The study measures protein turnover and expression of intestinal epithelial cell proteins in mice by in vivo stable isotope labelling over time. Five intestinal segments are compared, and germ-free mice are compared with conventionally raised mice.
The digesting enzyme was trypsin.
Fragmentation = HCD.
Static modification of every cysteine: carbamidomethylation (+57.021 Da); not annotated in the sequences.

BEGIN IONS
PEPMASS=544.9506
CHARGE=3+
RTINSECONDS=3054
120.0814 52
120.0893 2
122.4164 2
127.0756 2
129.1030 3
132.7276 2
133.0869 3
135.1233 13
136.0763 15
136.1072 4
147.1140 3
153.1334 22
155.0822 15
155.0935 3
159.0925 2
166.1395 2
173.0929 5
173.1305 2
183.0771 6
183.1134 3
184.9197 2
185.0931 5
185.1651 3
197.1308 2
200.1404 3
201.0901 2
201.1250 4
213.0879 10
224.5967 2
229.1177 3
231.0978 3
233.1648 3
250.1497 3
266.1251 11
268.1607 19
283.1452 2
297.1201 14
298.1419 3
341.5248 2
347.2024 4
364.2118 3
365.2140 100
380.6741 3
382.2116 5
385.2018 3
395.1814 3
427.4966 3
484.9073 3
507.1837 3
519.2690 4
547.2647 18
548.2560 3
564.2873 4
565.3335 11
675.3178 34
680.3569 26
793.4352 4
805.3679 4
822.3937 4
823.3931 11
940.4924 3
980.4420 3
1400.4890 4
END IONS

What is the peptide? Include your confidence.
EANIHQFIDSLPDK(+6) 99%

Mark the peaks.
Imm-F	120.08
y1-H2O	135.12
y1-NH3	136.11
y1	153.13
a2	173.09
internal SL-CO	173.13
b2-H2O	183.08
y3^2	183.11
internal PD-CO	185.09
b2	201.09
internal SL	201.13
internal PD	213.09
internal ID	229.12
y2-H2O	250.15
internal HQ	266.13
y2	268.16
b5^2	283.15
b3-H2O	297.12
y3-H2O	347.20
y3	365.21
b5-H2O	547.26
b5-NH3	548.26
y5	565.33
b6-H2O	675.32
y6	680.36
y7	793.44
b7-H2O	822.39
y8	940.49

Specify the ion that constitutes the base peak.
The peak at m/z 365.2140 is assigned to y3, which represents the last 3 residues (PDK), charge 1+.

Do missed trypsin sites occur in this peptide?
None present.